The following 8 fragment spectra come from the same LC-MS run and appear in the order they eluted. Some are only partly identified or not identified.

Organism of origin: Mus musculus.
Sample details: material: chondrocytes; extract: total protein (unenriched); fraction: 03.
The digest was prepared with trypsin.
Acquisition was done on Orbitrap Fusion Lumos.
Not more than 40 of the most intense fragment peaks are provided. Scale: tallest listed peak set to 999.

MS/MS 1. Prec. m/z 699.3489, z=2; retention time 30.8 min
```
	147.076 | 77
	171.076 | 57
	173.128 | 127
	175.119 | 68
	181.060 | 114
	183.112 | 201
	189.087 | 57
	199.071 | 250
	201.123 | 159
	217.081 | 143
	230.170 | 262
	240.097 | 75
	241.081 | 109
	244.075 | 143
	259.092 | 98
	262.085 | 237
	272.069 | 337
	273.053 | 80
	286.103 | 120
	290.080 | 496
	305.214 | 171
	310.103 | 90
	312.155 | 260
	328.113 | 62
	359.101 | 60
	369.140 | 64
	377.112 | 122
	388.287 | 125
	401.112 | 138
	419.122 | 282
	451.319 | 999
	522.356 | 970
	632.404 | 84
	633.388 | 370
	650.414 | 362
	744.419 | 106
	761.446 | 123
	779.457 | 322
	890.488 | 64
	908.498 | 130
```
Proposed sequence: LSEC(cam)EEQAK(tmtpro), 0.99
Elemental formula: C51[13C]7H97N13[15N]2O22S | Protein match: Staphylococcal nuclease domain-containing protein 1 (Snd1, Q78PY7) | Protein's organism: Mus musculus
Peak labels:
```
	147.076 | 77 ?
	171.076 | 57 ?
	173.128 | 127 a2
	175.119 | 68 ?
	181.060 | 114 ?
	183.112 | 201 b2-H2O
	189.087 | 57 int(SE-CO)
	199.071 | 250 int(SE-H2O)
	201.123 | 159 b2
	217.081 | 143 int(SE)
	230.170 | 262 ?
	240.097 | 75 ?
	241.081 | 109 int(EE-H2O)
	244.075 | 143 ?
	259.092 | 98 int(EE)
	262.085 | 237 int(EC(cam)-CO)
	272.069 | 337 int(EC(cam)-H2O)
	273.053 | 80 ?
	286.103 | 120 ?
	290.080 | 496 int(EC(cam))
	305.214 | 171 cleaved tag
	310.103 | 90 ?
	312.155 | 260 b3-H2O
	328.113 | 62 ?
	359.101 | 60 int(SEC(cam)-H2O)
	369.140 | 64 ?
	377.112 | 122 int(SEC(cam))
	388.287 | 125 ?
	401.112 | 138 int(EC(cam)E-H2O)
	419.122 | 282 int(EC(cam)E)
	451.319 | 999 y1
	522.356 | 970 y2
	632.404 | 84 y3-H2O
	633.388 | 370 y3-NH3
	650.414 | 362 y3
	744.419 | 106 ?
	761.446 | 123 y4-H2O
	779.457 | 322 y4
	890.488 | 64 y5-H2O
	908.498 | 130 y5
```

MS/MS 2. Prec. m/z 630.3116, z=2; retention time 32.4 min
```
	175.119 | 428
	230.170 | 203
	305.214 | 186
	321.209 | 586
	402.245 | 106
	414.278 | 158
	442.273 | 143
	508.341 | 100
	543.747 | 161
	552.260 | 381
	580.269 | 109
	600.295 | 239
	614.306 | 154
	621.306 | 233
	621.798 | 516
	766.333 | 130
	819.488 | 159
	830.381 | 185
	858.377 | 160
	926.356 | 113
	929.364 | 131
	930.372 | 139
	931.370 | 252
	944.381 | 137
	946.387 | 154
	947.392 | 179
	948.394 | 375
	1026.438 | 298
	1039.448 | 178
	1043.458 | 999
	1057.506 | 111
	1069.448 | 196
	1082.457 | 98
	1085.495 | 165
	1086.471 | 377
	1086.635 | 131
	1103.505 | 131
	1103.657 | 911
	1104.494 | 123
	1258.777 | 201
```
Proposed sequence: no peptide assigned

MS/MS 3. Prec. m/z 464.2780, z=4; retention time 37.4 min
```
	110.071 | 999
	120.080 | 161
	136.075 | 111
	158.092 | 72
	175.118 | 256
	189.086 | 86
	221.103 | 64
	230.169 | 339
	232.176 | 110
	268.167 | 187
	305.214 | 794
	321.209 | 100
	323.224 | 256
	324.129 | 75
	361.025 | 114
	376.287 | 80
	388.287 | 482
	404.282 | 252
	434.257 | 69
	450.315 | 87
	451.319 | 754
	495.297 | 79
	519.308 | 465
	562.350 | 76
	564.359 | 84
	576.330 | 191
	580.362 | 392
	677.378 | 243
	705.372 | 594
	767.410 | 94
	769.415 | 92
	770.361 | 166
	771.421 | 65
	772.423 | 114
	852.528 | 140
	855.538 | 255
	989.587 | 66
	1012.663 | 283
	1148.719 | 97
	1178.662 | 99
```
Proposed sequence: (tmtpro)-VN(deam)GEHK(tmtpro)EK(tmtpro), 0.99
Elemental formula: C63[13C]21H139N15[15N]6O24
Peak labels:
```
	110.071 | 999 Imm-H
	120.080 | 161 ?
	136.075 | 111 ?
	158.092 | 72 ?
	175.118 | 256 ?
	189.086 | 86 ?
	221.103 | 64 ?
	230.169 | 339 ?
	232.176 | 110 ?
	268.167 | 187 ?
	305.214 | 794 cleaved tag
	321.209 | 100 ?
	323.224 | 256 ?
	324.129 | 75 int(GEH)
	361.025 | 114 ?
	376.287 | 80 a1
	388.287 | 482 ?
	404.282 | 252 b1
	434.257 | 69 ?
	450.315 | 87 ?
	451.319 | 754 y1
	495.297 | 79 ?
	519.308 | 465 b2
	562.350 | 76 y2-H2O
	564.359 | 84 ?
	576.330 | 191 b3
	580.362 | 392 y2
	677.378 | 243 a4
	705.372 | 594 b4
	767.410 | 94 ?
	769.415 | 92 ?
	770.361 | 166 ?
	771.421 | 65 ?
	772.423 | 114 ?
	852.528 | 140 ?
	855.538 | 255 ?
	989.587 | 66 ?
	1012.663 | 283 y3
	1148.719 | 97 ?
	1178.662 | 99 ?
```

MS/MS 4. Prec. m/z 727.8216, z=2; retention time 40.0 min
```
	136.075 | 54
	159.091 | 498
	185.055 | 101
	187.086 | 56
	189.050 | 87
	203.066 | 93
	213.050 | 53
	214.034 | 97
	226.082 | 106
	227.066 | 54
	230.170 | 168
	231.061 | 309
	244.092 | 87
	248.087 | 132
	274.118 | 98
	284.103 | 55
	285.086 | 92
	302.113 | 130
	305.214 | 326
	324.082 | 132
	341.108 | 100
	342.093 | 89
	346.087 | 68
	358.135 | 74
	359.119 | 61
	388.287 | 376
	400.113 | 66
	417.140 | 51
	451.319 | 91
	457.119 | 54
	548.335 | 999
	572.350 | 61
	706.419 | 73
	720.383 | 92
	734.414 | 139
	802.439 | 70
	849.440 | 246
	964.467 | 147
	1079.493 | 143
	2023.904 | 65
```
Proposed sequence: K(tmtpro)DWDDDQND, 0.90
Elemental formula: C54[13C]7H88N14[15N]2O25
Peak labels:
```
	136.075 | 54 ?
	159.091 | 498 Imm-W
	185.055 | 101 ?
	187.086 | 56 ?
	189.050 | 87 ?
	203.066 | 93 ?
	213.050 | 53 ?
	214.034 | 97 ?
	226.082 | 106 ?
	227.066 | 54 ?
	230.170 | 168 ?
	231.061 | 309 y2-NH3
	244.092 | 87 int(DQ)
	248.087 | 132 y2
	274.118 | 98 int(DW-CO)
	284.103 | 55 ?
	285.086 | 92 ?
	302.113 | 130 int(DW)
	305.214 | 326 cleaved tag
	324.082 | 132 ?
	341.108 | 100 ?
	342.093 | 89 ?
	346.087 | 68 int(DDD)
	358.135 | 74 y3-H2O
	359.119 | 61 y3-NH3
	388.287 | 376 ?
	400.113 | 66 ?
	417.140 | 51 int(DWD)
	451.319 | 91 ?
	457.119 | 54 ?
	548.335 | 999 b2
	572.350 | 61 ?
	706.419 | 73 a3
	720.383 | 92 ?
	734.414 | 139 b3
	802.439 | 70 ?
	849.440 | 246 b4
	964.467 | 147 b5
	1079.493 | 143 b6
	2023.904 | 65 ?
```

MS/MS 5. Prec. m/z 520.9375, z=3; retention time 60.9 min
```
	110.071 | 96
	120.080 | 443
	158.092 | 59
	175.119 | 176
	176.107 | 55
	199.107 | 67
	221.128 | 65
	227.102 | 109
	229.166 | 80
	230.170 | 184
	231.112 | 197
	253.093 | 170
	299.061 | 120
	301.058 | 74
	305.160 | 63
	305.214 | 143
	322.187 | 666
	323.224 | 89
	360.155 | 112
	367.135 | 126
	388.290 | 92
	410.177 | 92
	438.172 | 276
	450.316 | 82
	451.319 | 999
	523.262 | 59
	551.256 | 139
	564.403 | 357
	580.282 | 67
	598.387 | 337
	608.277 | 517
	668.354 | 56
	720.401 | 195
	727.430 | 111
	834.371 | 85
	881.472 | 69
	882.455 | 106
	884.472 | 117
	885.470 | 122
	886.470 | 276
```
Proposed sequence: DHGGALGPEEFK(tmtpro), 0.99
Elemental formula: C63[13C]7H106N16[15N]2O22 | Protein match: Alpha-actinin-4 (Actn4, P57780) | Protein's organism: Mus musculus
Peak labels:
```
	110.071 | 96 Imm-H
	120.080 | 443 Imm-F
	158.092 | 59 ?
	175.119 | 176 ?
	176.107 | 55 ?
	199.107 | 67 int(PE-CO)
	221.128 | 65 ?
	227.102 | 109 int(PE)
	229.166 | 80 ?
	230.170 | 184 ?
	231.112 | 197 ?
	253.093 | 170 b2
	299.061 | 120 ?
	301.058 | 74 ?
	305.160 | 63 ?
	305.214 | 143 cleaved tag
	322.187 | 666 ?
	323.224 | 89 ?
	360.155 | 112 ?
	367.135 | 126 b4
	388.290 | 92 ?
	410.177 | 92 a5
	438.172 | 276 b5
	450.316 | 82 ?
	451.319 | 999 y1
	523.262 | 59 a6
	551.256 | 139 b6
	564.403 | 357 ?
	580.282 | 67 a7
	598.387 | 337 y2
	608.277 | 517 b7
	668.354 | 56 ?
	720.401 | 195 ?
	727.430 | 111 y3
	834.371 | 85 b9
	881.472 | 69 ?
	882.455 | 106 ?
	884.472 | 117 ?
	885.470 | 122 ?
	886.470 | 276 ?
```

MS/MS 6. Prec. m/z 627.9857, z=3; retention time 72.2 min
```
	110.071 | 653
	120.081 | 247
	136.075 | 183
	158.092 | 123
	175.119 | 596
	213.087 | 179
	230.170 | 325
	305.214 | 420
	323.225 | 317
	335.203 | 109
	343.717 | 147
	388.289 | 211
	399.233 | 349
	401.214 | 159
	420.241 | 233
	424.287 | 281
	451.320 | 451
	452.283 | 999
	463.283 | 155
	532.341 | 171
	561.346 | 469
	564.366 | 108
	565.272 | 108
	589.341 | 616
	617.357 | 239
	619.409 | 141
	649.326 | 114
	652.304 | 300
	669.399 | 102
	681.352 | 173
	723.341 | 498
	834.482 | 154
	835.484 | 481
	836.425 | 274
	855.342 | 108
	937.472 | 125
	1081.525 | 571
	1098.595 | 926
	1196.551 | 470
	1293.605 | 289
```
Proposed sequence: (tmtpro)-FHPN(deam)GSTLASAGFDR, 0.99
Elemental formula: C77[13C]7H125N21[15N]2O26 | Protein match: U5 small nuclear ribonucleoprotein 40 kDa protein (Snrnp40, Q6PE01) | Protein's organism: Mus musculus
Peak labels:
```
	110.071 | 653 Imm-H
	120.081 | 247 Imm-F
	136.075 | 183 ?
	158.092 | 123 y1-NH3
	175.119 | 596 y1
	213.087 | 179 int(PN(deam))
	230.170 | 325 ?
	305.214 | 420 cleaved tag
	323.225 | 317 ?
	335.203 | 109 ?
	343.717 | 147 ?
	388.289 | 211 ?
	399.233 | 349 ?
	401.214 | 159 b4++
	420.241 | 233 ?
	424.287 | 281 a1
	451.320 | 451 ?
	452.283 | 999 b1
	463.283 | 155 ?
	532.341 | 171 ?
	561.346 | 469 a2
	564.366 | 108 ?
	565.272 | 108 y5
	589.341 | 616 b2
	617.357 | 239 ?
	619.409 | 141 ?
	649.326 | 114 ?
	652.304 | 300 y6
	669.399 | 102 ?
	681.352 | 173 ?
	723.341 | 498 y7
	834.482 | 154 ?
	835.484 | 481 ?
	836.425 | 274 y8
	855.342 | 108 ?
	937.472 | 125 y9
	1081.525 | 571 y11
	1098.595 | 926 ?
	1196.551 | 470 y12
	1293.605 | 289 y13
```

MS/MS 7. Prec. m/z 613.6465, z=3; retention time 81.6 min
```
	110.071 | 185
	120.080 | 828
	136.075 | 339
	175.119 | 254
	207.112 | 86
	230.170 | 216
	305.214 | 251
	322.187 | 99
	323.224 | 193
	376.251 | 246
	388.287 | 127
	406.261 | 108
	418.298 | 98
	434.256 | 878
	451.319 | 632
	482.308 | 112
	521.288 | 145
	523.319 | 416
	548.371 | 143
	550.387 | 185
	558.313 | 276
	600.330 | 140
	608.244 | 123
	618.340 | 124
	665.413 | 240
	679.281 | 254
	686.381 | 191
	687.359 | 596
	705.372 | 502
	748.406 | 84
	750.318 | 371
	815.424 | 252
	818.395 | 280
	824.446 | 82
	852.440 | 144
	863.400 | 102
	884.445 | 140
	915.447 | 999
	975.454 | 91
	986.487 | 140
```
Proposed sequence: (tmtpro)-EPSSFAPMEHVFR with an M+1 precursor, 0.99
Elemental formula: C77[13C]7H125N19[15N]2O23S | Protein match: U3 small nucleolar RNA-associated protein 14 homolog A (Utp14a, Q640M1) | Protein's organism: Mus musculus
Peak labels:
```
	110.071 | 185 Imm-H
	120.080 | 828 Imm-F
	136.075 | 339 ?
	175.119 | 254 y1
	207.112 | 86 ?
	230.170 | 216 ?
	305.214 | 251 cleaved tag
	322.187 | 99 y2
	323.224 | 193 ?
	376.251 | 246 ?
	388.287 | 127 ?
	406.261 | 108 a1
	418.298 | 98 ?
	434.256 | 878 b1
	451.319 | 632 ?
	482.308 | 112 ?
	521.288 | 145 ?
	523.319 | 416 ?
	548.371 | 143 ?
	550.387 | 185 ?
	558.313 | 276 y4
	600.330 | 140 b3-H2O
	608.244 | 123 ?
	618.340 | 124 b3
	665.413 | 240 ?
	679.281 | 254 ?
	686.381 | 191 ?
	687.359 | 596 y5
	705.372 | 502 b4
	748.406 | 84 ?
	750.318 | 371 ?
	815.424 | 252 ?
	818.395 | 280 y6
	824.446 | 82 a5
	852.440 | 144 b5
	863.400 | 102 ?
	884.445 | 140 ?
	915.447 | 999 y7
	975.454 | 91 ?
	986.487 | 140 y8
```

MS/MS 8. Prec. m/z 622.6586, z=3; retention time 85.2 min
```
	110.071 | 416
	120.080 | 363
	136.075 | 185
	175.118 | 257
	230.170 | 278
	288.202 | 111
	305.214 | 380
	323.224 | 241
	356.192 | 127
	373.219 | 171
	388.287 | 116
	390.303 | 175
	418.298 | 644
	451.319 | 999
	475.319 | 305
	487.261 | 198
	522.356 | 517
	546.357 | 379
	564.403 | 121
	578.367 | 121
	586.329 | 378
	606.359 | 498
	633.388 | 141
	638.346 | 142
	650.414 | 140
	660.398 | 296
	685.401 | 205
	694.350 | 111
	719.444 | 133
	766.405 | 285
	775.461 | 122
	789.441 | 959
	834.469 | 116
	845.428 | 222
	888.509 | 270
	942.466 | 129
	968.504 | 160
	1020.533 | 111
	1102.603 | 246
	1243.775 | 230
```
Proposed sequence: (tmtpro)-IGMIDGEC(cam)VVNPTR with an M+1 precursor, 0.99
Elemental formula: C72[13C]7H134N20[15N]2O25S2 | Protein match: Polyribonucleotide nucleotidyltransferase 1, mitochondrial (Pnpt1, Q8K1R3) | Protein's organism: Mus musculus
Peak labels:
```
	110.071 | 416 ?
	120.080 | 363 ?
	136.075 | 185 ?
	175.118 | 257 y1
	230.170 | 278 ?
	288.202 | 111 ?
	305.214 | 380 cleaved tag
	323.224 | 241 ?
	356.192 | 127 y3-NH3
	373.219 | 171 y3
	388.287 | 116 ?
	390.303 | 175 a1
	418.298 | 644 b1
	451.319 | 999 ?
	475.319 | 305 b2
	487.261 | 198 y4
	522.356 | 517 ?
	546.357 | 379 ?
	564.403 | 121 ?
	578.367 | 121 a3
	586.329 | 378 y5
	606.359 | 498 b3
	633.388 | 141 ?
	638.346 | 142 ?
	650.414 | 140 ?
	660.398 | 296 ?
	685.401 | 205 y6
	694.350 | 111 ?
	719.444 | 133 b4
	766.405 | 285 ?
	775.461 | 122 ?
	789.441 | 959 ?
	834.469 | 116 b5
	845.428 | 222 y7
	888.509 | 270 ?
	942.466 | 129 ?
	968.504 | 160 ?
	1020.533 | 111 b7
	1102.603 | 246 ?
	1243.775 | 230 ?
```